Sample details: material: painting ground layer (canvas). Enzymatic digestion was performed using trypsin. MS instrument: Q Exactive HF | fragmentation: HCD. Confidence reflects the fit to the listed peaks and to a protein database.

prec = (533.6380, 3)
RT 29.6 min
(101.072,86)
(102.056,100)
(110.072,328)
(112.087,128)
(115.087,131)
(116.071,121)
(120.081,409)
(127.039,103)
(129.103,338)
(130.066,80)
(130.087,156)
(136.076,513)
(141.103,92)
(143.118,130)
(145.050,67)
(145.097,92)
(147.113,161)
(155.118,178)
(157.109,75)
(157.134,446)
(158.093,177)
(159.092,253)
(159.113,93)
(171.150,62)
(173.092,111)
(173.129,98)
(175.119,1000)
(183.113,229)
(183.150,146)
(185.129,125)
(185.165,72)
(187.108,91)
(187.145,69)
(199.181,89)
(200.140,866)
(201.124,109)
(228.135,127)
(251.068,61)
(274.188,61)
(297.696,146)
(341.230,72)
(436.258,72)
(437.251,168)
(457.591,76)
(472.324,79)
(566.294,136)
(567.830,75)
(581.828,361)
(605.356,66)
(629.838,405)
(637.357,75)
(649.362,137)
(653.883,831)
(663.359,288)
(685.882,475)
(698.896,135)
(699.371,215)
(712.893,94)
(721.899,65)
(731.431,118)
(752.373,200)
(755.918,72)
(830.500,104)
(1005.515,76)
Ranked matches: {"AIRPRPGVWEYVR": "99%"}
Theoretical neutral mass: 1597.8841 Da | Bonds covered: 8 of 12 | Precursor neutral mass: 1597.892 Da | Stretches of unproven order: A1-I2, P4-R5, P6-V8
Ions assigned:
(101.072,86) unassigned
(102.056,100) immonium E
(110.072,328) unassigned
(112.087,128) immonium R-NH3
(115.087,131) unassigned
(116.071,121) unassigned
(120.081,409) unassigned
(127.039,103) unassigned
(129.103,338) unassigned
(130.066,80) unassigned
(130.087,156) unassigned
(136.076,513) immonium Y
(141.103,92) unassigned
(143.118,130) unassigned
(145.050,67) unassigned
(145.097,92) unassigned
(147.113,161) unassigned
(155.118,178) unassigned
(157.109,75) y1-H2O
(157.134,446) a2
(158.093,177) y1-NH3
(159.092,253) immonium W
(159.113,93) unassigned
(171.150,62) unassigned
(173.092,111) unassigned
(173.129,98) unassigned
(175.119,1000) y1
(183.113,229) unassigned
(183.150,146) unassigned
(185.129,125) b2
(185.165,72) unassigned
(187.108,91) unassigned
(187.145,69) unassigned
(199.181,89) unassigned
(200.140,866) unassigned
(201.124,109) unassigned
(228.135,127) unassigned
(251.068,61) unassigned
(274.188,61) y2
(297.696,146) b5^2
(341.230,72) b3
(436.258,72) unassigned
(437.251,168) y3
(457.591,76) unassigned
(472.324,79) unassigned
(566.294,136) y4
(567.830,75) unassigned
(581.828,361) b10^2
(605.356,66) unassigned
(629.838,405) y10^2
(637.357,75) unassigned
(649.362,137) unassigned
(653.883,831) unassigned
(663.359,288) b11^2
(685.882,475) unassigned
(698.896,135) unassigned
(699.371,215) y11-NH3^2
(712.893,94) b12^2
(721.899,65) unassigned
(731.431,118) b7-NH3
(752.373,200) y5
(755.918,72) y12-NH3^2
(830.500,104) b8-NH3
(1005.515,76) y8